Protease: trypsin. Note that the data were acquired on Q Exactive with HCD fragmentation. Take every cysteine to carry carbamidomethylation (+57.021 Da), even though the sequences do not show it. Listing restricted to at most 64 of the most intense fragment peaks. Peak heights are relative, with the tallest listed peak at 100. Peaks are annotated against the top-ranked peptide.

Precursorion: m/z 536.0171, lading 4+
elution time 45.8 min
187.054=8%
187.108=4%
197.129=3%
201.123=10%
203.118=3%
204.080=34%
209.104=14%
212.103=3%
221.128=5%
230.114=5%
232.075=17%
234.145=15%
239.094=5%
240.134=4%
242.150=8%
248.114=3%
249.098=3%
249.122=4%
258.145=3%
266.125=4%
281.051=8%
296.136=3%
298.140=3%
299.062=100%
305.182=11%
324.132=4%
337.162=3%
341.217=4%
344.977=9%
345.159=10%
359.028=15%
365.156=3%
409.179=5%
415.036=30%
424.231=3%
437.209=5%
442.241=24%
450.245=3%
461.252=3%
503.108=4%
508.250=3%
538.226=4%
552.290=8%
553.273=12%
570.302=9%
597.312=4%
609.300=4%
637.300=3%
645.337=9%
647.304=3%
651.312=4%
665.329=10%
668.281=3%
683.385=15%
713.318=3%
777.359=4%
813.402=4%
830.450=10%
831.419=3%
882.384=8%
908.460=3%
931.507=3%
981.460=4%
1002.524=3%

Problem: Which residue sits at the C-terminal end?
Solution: Lysine, symbol K.

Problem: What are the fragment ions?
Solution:
234.15,y2
305.18,y3
442.24,y4
570.30,y5
683.39,y6
830.45,y7
931.51,y8
1002.52,y9
232.08,b2
345.16,b3
668.28,b6
882.38,b8
981.46,b9
424.23,y4-H2O
552.29,y5-H2O
553.27,y5-NH3
647.30,b13-H2O²⁺
204.08,a2
212.10,TGA-H2O internal
230.11,TGA internal
240.13,VTG-H2O internal
258.15,VTG internal
296.14,HAS internal
324.13,EGH internal
337.16,QHA internal
450.25,LQHA internal

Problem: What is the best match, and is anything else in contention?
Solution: CALEGHVDVTGATFLQHASK (prob. 0.99)

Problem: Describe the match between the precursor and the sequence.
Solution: The m/z should be 536.0166 in theory, so the error is +1.0 ppm.

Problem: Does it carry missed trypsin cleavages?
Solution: Missed sites: 0.

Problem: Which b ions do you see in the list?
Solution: b2, b3, b6, b8 and b9.

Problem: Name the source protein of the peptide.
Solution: Uncharacterized protein (LMXM_15_0260, E9AQ27), residues 375 to 394.